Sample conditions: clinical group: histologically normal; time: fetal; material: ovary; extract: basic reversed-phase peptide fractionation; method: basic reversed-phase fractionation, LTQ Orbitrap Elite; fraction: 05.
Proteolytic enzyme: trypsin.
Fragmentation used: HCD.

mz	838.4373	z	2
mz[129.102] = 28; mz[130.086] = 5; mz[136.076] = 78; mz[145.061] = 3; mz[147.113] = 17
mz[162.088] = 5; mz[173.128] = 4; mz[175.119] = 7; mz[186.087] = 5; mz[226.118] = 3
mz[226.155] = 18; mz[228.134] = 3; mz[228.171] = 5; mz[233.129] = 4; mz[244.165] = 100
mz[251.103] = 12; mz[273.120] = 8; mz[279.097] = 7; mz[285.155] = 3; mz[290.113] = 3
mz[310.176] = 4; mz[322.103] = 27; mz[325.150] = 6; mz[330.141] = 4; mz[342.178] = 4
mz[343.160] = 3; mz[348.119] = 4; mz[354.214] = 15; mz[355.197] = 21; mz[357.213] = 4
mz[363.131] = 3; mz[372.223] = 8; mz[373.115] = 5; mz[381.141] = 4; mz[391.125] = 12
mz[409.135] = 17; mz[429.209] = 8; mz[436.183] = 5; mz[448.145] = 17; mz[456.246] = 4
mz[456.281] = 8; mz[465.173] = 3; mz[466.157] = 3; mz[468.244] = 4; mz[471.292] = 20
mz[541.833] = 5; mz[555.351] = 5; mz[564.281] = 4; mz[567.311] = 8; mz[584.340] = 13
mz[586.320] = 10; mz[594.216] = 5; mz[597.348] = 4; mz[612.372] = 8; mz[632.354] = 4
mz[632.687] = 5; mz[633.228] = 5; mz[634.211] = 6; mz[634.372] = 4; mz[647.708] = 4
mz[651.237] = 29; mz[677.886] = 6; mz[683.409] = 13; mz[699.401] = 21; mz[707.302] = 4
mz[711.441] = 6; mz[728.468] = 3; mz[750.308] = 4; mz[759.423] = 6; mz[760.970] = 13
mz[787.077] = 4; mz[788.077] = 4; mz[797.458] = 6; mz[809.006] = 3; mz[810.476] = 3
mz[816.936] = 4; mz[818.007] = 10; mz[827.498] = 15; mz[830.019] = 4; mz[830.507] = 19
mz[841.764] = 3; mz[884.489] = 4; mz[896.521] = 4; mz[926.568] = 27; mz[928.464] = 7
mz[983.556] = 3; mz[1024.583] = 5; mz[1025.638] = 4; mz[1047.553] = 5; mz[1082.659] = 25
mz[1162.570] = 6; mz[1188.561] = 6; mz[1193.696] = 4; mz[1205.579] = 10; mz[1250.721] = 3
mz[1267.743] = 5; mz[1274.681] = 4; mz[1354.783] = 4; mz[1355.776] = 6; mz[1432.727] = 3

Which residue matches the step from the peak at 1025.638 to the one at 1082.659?
Difference 57.021, in line with glycine (G) (residue mass 57.021).

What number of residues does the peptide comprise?
A total of 15 residues.

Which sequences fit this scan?
[Carbamyl]-DYSGQGVVKLDVQPK
Confidence in the match: 0.99

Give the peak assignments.
y(1)-H2O at 129.10; y(1)-NH3 at 130.09; imm Y at 136.08; internal-SG at 145.06; y(1) at 147.11; internal-GQ at 186.09; internal-QP at 226.12; y(2)-H2O at 226.16; internal-VQ at 228.13; internal-VK at 228.17; y(2) at 244.17; internal-YS at 251.10; internal-SGQ at 273.12; internal-QGV at 285.16; b(2) at 322.10; internal-SGQG at 330.14; internal-GQGV at 342.18; internal-DVQ at 343.16; y(3)-H2O at 354.21; y(3)-NH3 at 355.20; internal-KLD at 357.21; y(3) at 372.22; a(3) at 381.14; b(3)-H2O at 391.13; b(3) at 409.14; internal-YSGQ at 436.18; b(4)-H2O at 448.15; internal-LDVQ at 456.25; internal-VKLD at 456.28; b(4) at 466.16; y(4) at 471.29; y(10)(2+) at 541.83; y(5) at 586.32; b(5) at 594.22; y(11)-NH3(2+) at 597.35; b(6)-H2O at 633.23; b(6)-NH3 at 634.21; y(12)(2+) at 634.37; b(6) at 651.24; y(13)(2+) at 677.89; y(6) at 699.40; b(7) at 750.31; y(14)(2+) at 759.42; y(7)-NH3 at 810.48; y(7) at 827.50; y(8) at 926.57; y(9) at 1025.64; y(10) at 1082.66; b(11)-NH3 at 1188.56; y(11)-NH3 at 1193.70; b(11) at 1205.58; y(12)-NH3 at 1250.72; y(12) at 1267.74

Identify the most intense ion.
The peak at m/z 244.165 belongs to y(2), i.e. the last 2 residues (PK), charge 1+.